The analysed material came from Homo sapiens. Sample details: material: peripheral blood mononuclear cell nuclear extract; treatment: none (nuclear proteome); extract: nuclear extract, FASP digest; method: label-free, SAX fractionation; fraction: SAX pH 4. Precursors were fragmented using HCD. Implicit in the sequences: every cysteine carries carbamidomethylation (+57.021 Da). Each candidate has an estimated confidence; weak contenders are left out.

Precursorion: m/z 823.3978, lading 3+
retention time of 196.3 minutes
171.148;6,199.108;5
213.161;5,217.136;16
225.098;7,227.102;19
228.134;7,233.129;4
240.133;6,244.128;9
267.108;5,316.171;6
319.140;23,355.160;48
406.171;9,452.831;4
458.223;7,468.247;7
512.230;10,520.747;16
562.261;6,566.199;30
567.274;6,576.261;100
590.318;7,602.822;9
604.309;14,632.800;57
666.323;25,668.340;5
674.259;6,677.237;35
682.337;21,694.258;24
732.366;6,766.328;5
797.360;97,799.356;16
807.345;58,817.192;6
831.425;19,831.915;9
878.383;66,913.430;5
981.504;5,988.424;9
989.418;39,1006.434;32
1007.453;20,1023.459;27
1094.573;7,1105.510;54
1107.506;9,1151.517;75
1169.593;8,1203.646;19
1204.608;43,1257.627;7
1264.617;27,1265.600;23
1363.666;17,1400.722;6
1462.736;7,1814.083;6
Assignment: TGIEHGAMPEQIVVQALQCSHY, 99%
PTMs: only the fixed ones | Calculated mass: 2467.1624 Da | Protein match: Cohesin subunit SA-1 (STAG1, Q8WVM7) | Observed mass: 2467.172 Da | Residues the ladder does not order: T1-A7, P9-E10, H21-Y22
Annotation:
319.140	y2
406.171	y3
566.199	y4
694.258	y5
807.345	y6
878.383	y7
1006.434	y8
1105.510	y9
666.323	b7
797.360	b8
1023.459	b10
512.230	b10++
1151.517	b11
576.261	b11++
1264.617	b12
632.800	b12++
1363.666	b13
682.337	b13++
1462.736	b14
831.425	b16++
677.237	y5-NH3
988.424	y8-H2O
989.418	y8-NH3
199.108	internal PE-CO
213.161	internal IV
225.098	internal SH
227.102	internal PE
228.134	internal VQ
267.108	internal EH
355.160	internal PEQ
468.247	internal PEQI